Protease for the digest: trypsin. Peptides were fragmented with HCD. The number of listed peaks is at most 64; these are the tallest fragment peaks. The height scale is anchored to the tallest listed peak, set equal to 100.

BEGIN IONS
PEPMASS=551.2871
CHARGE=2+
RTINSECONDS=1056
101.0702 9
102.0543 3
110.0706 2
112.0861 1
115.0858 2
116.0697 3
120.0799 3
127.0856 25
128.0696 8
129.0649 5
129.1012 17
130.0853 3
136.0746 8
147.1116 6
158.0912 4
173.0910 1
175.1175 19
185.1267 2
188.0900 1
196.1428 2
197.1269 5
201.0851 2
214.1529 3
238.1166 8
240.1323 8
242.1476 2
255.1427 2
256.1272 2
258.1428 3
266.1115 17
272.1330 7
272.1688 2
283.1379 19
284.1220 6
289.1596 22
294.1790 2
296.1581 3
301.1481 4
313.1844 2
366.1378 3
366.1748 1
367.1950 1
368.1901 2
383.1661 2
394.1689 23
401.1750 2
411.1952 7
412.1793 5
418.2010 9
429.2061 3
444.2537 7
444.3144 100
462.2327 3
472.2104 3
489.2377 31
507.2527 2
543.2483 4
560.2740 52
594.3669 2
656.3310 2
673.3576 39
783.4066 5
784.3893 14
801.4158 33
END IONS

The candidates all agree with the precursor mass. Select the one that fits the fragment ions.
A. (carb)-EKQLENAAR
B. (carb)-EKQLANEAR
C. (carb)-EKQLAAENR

C - (carb)-EKQLAAENR. Matches (b and y ions) = 6 for A, 7 for B and 9 for C.

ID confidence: 99%
Annotated peaks:
* 175.1175 = y1
* 289.1596 = y2
* 418.2010 = y3
* 489.2377 = y4
* 560.2740 = y5
* 673.3576 = y6
* 801.4158 = y7
* 301.1481 = b2
* 429.2061 = b3
* 158.0912 = y1-NH3
* 272.1330 = y2-NH3
* 401.1750 = y3-NH3
* 472.2104 = y4-NH3
* 543.2483 = y5-NH3
* 656.3310 = y6-NH3
* 783.4066 = y7-H2O
* 784.3893 = y7-NH3
* 283.1379 = b2-H2O
* 284.1220 = b2-NH3
* 411.1952 = b3-H2O
* 412.1793 = b3-NH3
* 173.0910 = internal AE-CO
* 185.1267 = internal LA
* 201.0851 = internal AE
* 214.1529 = internal QL-CO
* 242.1476 = internal QL
* 313.1844 = internal QLA
* 101.0702 = Q immonium
* 102.0543 = E immonium
* 112.0861 = R-NH3 immonium